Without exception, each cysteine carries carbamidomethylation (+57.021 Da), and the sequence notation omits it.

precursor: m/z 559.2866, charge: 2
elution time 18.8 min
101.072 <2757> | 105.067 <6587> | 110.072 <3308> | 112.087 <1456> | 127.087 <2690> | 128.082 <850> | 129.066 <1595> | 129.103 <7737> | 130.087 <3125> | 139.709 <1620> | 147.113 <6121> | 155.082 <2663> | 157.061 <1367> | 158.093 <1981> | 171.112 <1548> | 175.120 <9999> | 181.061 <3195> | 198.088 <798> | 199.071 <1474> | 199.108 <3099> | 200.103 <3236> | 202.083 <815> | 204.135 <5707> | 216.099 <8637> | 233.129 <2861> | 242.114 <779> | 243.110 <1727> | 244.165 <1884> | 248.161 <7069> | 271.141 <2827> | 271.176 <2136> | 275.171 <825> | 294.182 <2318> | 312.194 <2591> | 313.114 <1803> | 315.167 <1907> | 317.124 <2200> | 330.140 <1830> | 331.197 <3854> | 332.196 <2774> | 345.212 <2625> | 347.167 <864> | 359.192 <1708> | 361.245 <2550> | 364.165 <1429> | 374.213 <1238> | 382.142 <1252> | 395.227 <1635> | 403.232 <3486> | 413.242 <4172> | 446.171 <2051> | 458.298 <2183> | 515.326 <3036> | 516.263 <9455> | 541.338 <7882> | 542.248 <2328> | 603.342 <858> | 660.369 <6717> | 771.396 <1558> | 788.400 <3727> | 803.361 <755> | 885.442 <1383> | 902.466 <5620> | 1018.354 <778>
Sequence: SQNQGSLAQGK
ID confidence: 99%
Alternative assignments: -
PTMs: none
Backbone bonds with an ion: 8 of 10
Organism: Homo sapiens
Fragment ions: 216.099 (b2) | 129.103 (y1-H2O) | 660.369 (y7) | 147.113 (y1) | 204.135 (y2) | 902.466 (y9) | 403.232 (y4) | 130.087 (y1-NH3) | 332.196 (y3) | 101.072 (imm Q) | 315.167 (y3-NH3) | 330.140 (b3) | 313.114 (b3-NH3) | 771.396 (y8-NH3) | 199.071 (b2-NH3) | 885.442 (y9-NH3) | 603.342 (y6) | 198.088 (b2-H2O)

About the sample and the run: Taxonomy: Homo sapiens. Protein digestion was performed with trypsin. For these spectra the fragmentation method was HCD.